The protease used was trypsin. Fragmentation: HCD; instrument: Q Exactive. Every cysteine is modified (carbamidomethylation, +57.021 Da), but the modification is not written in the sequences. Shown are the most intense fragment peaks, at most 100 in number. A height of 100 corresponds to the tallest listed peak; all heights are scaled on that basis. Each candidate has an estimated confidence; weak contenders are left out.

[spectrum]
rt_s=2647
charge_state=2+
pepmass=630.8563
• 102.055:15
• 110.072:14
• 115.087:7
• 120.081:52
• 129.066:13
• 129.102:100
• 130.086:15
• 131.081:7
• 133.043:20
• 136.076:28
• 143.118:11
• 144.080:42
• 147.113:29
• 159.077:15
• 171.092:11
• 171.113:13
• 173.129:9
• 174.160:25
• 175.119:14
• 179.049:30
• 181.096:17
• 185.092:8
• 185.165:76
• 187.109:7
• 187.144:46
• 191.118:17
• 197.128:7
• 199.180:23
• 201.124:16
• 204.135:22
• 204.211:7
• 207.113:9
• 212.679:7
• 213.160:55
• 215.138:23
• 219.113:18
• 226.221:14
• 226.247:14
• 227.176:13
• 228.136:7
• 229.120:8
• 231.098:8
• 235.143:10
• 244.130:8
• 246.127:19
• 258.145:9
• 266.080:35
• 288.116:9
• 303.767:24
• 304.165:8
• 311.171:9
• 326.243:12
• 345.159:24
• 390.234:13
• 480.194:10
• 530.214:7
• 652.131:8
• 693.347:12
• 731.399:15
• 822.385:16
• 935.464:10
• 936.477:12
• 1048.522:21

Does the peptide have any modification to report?
Negative.

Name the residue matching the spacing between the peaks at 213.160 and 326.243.
Peak-to-peak difference 113.083; matches leucine or isoleucine (L/I), residue mass 113.084.

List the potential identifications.
  LVILETSDSVGK (99%)

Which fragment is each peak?
147.113 is y1+; 204.135 is y2+; 390.234 is y4+; 693.347 is y7+; 822.385 is y8+; 935.464 is y9+; 213.160 is b2+; 326.243 is b3+; 129.102 is y1-H2O+; 130.086 is y1-NH3+; 187.109 is y2-NH3+; 185.165 is a2+; 244.130 is internal-SVG; 102.055 is immonium E